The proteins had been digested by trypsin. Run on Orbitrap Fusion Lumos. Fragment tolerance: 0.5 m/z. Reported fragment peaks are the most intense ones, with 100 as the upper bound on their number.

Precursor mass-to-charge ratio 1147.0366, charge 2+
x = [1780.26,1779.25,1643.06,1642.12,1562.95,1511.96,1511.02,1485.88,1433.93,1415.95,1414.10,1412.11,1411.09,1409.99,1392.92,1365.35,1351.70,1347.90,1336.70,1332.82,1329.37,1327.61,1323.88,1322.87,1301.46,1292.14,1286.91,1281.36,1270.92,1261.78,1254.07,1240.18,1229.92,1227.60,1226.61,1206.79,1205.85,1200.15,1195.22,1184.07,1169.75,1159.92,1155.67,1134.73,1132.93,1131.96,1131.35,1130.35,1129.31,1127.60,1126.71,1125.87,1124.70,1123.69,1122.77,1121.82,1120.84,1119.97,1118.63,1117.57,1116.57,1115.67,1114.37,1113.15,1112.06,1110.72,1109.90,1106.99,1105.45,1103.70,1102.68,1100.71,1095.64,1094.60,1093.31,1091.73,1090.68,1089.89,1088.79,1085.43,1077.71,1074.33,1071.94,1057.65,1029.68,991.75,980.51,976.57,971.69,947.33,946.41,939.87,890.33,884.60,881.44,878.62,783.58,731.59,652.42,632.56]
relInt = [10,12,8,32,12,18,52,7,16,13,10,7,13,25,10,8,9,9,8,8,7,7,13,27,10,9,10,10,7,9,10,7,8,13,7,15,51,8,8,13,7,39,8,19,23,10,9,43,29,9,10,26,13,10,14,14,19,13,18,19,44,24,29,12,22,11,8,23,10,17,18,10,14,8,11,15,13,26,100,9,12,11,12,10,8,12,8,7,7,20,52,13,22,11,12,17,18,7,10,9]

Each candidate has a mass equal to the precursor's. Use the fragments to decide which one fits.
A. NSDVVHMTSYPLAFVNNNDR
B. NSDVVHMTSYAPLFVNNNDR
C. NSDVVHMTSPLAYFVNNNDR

B
b and y ions matched to peaks: 19 for A, 21 for B and 18 for C.

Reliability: near certain
Peaks accounted for:
- y9, 1088.79
- y13, 1511.02
- b11, 1205.85
- y10, 1159.92
- y14, 1642.12
- y11, 1322.87
- y9 13C, 1089.89
- y12, 1409.99
- y15^2, 890.33
- b10, 1134.73
- b7, 783.58
- y13 13C, 1511.96
- y7, 878.62
- b11 13C, 1206.79
- y16^2, 939.87
- b13, 1415.95
- y11 13C, 1323.88
- y12 13C, 1411.09
- b14, 1562.95
- y8, 991.75
- b8, 884.60
- y12-17, 1392.92
- y5, 632.56
- y14 13C, 1643.06
- b9, 971.69
- y6, 731.59